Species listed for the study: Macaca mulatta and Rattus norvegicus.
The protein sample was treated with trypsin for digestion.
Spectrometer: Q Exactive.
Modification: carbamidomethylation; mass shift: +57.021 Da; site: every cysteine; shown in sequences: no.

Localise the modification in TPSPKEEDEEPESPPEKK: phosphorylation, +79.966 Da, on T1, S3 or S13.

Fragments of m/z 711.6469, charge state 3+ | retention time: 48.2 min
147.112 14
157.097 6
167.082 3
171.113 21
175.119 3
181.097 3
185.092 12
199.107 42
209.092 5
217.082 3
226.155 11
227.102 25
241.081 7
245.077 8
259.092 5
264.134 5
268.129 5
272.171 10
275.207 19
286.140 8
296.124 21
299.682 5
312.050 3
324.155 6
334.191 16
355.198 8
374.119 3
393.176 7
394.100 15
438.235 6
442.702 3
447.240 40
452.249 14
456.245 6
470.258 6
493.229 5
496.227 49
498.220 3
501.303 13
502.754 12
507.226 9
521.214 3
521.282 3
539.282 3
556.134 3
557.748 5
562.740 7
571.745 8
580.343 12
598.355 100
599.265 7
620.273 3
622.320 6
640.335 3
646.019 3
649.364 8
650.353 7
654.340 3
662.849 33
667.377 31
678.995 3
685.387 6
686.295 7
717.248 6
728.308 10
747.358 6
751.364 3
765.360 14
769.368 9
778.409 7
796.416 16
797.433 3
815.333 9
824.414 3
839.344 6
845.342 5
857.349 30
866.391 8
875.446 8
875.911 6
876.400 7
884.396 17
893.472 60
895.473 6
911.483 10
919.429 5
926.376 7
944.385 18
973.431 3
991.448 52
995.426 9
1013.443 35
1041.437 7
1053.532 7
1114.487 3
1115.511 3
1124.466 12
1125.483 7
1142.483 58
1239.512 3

For y8^2+ at 496.227, y8 at 991.448 and b10 at 1142.483, S13 gives a match and placement on S3 gives none. Fits S13, not T1: y8^2+ at 496.227, y8 at 991.448 and b10 at 1142.483. The modification lies on S13, hence TPSPKEEDEEPES[Phospho]PPEKK.

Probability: 99%
Peak labels: 147.112 y1; 275.207 y2; 501.303 y4; 598.355 y5; 299.682 y5^2+; 765.360 y6; 991.448 y8; 496.227 y8^2+; 199.107 b2; 286.140 b3; 640.335 b6; 769.368 b7; 884.396 b8; 442.702 b8^2+; 1013.443 b9; 507.226 b9^2+; 1142.483 b10; 571.745 b10^2+; 620.273 b11^2+; 580.343 y5-H2O; 667.377 y6-H3PO4; 334.191 y6-H3PO4^2+; 796.416 y7-H3PO4; 893.472 y8-H3PO4; 973.431 y8-H2O; 447.240 y8-H3PO4^2+; 181.097 b2-H2O; 268.129 b3-H2O; 622.320 b6-H2O; 751.364 b7-H2O; 866.391 b8-H2O; 995.426 b9-H2O; 498.220 b9-H2O^2+; 1124.466 b10-H2O; 562.740 b10-H2O^2+; 171.113 a2; 1114.487 a10; 157.097 int. PS-CO; 167.082 int. PS-H2O; 185.092 int. PS; 209.092 int. EP-H2O; 217.082 int. ED-CO; 226.155 int. PK; 227.102 int. EP; 241.081 int. EE-H2O; 245.077 int. ED; 259.092 int. EE; 324.155 int. PPE; 355.198 int. PKE; 374.119 int. EED; 394.100 int. PES[Phospho]; 452.249 int. PPEK; 539.282 int. PSPKE; 599.265 int. PKEED; 717.248 int. PES[Phospho]PPE; 728.308 int. PKEEDE